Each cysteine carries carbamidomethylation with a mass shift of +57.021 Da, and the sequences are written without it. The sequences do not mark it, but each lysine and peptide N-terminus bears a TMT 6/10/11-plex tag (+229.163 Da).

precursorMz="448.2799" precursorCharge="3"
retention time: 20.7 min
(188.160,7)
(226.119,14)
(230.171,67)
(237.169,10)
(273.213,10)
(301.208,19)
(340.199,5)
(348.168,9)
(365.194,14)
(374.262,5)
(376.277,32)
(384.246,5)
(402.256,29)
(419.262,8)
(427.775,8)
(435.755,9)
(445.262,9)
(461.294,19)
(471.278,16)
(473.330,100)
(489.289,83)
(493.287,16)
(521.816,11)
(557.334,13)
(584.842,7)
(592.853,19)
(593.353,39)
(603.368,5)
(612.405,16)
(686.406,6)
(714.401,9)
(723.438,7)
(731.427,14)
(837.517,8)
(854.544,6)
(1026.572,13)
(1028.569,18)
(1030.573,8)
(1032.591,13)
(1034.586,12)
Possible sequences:
#1 ATSPQRPK [0.99]
Calculated monoisotopic mass: 1341.8134 Da
Explained intensity: 68%
Bond coverage: 6 of 7
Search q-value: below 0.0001
Species: Mus musculus
Measured neutral mass: 1341.818 Da
Order not shown by the fragments: P4-Q5
Matched peaks: y(1) 376.277; y(2) 473.330; y(2)^2+ 237.169; y(5) 854.544; y(5)^2+ 427.775; y(7)^2+ 521.816; b(1) 301.208; b(2) 402.256; b(3) 489.289; b(5) 714.401; b(6)^2+ 435.755; y(3)-NH3 612.405; y(5)-NH3 837.517; y(5)-NH3^2+ 419.262; b(2)-H2O 384.246; b(3)-H2O 471.278; a(1) 273.213; a(2) 374.262; a(3) 461.294; a(5) 686.406; internal PQ 226.119; intact tag 230.171

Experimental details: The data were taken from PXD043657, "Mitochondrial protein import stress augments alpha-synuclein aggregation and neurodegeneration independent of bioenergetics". Sample origin: Mus musculus. Experimental condition: material: spinal cord, Triton X-100 insoluble fraction; extract: 0.5% Triton X-100 insoluble fraction. Digestion enzyme: trypsin. The peptides were measured on Orbitrap Fusion Lumos.